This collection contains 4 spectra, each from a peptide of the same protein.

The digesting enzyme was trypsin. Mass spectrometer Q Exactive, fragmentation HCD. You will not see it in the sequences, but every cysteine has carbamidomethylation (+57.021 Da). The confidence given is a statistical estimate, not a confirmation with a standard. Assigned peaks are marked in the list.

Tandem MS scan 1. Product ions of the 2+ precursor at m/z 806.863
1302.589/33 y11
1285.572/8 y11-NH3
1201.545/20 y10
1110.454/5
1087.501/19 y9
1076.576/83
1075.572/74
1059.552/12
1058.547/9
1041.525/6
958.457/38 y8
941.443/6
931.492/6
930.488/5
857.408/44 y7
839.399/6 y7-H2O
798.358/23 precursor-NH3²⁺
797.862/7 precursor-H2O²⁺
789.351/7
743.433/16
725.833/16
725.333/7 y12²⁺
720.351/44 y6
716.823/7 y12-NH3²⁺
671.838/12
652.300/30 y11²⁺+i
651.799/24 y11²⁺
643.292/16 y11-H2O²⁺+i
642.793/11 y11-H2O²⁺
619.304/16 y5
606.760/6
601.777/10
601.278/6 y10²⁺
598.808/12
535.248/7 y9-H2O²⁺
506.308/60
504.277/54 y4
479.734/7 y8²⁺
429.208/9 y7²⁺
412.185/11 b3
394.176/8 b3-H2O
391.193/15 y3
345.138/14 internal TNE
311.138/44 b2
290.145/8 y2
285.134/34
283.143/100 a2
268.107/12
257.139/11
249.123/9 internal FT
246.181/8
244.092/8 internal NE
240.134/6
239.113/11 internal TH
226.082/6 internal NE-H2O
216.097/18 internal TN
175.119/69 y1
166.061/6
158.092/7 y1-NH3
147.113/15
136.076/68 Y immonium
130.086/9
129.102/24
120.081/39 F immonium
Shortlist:
1) YFTNETHTDLTDR: 0.99

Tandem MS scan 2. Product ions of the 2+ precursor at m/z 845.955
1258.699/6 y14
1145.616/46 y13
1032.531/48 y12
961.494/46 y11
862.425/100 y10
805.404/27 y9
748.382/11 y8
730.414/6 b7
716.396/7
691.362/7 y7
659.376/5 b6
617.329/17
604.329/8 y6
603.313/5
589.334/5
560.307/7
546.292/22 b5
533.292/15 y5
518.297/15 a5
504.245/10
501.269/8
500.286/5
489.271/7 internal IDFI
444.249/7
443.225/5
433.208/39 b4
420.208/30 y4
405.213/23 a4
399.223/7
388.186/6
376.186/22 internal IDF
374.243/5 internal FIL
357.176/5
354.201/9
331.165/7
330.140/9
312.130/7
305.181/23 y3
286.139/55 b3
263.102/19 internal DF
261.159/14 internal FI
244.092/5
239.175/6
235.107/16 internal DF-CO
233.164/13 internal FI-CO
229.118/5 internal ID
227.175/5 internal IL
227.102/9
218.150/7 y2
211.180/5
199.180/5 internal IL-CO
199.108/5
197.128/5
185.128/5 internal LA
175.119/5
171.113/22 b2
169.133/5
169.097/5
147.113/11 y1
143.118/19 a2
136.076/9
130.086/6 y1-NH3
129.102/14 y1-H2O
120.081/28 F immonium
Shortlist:
1) GIDFILAVGGGSAIDSAK: 0.99

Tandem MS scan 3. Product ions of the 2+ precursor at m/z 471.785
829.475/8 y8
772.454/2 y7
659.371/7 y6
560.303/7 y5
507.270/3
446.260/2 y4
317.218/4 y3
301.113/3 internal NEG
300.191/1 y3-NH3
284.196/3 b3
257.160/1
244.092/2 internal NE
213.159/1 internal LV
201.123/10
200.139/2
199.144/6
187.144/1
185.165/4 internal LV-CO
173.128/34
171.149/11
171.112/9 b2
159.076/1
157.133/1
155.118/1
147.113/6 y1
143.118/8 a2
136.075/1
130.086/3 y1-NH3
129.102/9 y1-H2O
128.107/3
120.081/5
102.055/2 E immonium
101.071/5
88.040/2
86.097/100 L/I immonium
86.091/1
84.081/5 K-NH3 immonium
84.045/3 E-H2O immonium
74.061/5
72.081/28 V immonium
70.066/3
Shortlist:
1) LGLVNEGIK: 0.99

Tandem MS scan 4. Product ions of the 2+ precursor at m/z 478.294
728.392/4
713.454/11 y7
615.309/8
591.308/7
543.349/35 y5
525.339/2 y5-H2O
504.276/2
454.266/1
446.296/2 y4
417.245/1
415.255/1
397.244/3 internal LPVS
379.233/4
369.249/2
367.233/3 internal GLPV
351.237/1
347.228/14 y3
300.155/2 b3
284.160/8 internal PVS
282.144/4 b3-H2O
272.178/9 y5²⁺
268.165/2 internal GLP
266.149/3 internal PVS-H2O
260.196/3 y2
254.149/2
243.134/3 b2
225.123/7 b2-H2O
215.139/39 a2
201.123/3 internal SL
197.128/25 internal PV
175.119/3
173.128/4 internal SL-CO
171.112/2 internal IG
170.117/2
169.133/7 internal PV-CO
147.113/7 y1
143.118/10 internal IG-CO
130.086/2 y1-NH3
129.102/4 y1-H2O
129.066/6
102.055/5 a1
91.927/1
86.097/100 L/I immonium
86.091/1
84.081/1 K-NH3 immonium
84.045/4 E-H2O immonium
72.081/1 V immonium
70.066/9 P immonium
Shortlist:
1) EIGLPVSLK: 0.99
Probable second peptide in the scan: LRTEDLLSSLER (3+, m/z 477.93): 175.12 (y1); 417.25 (y3); 504.28 (y4); 591.31 (y5); 615.31 (b5); 728.39 (b6)

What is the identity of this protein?
Iron-containing alcohol dehydrogenase (Cthe_0101, A3DBL3, Acetivibrio thermocellus).

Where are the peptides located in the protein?
LGLVNEGIK (74-82), GIDFILAVGGGSAIDSAK (88-105), YFTNETHTDLTDR (203-215), EIGLPVSLK (338-346).

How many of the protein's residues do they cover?
In residues: 49 of 389, or 13%.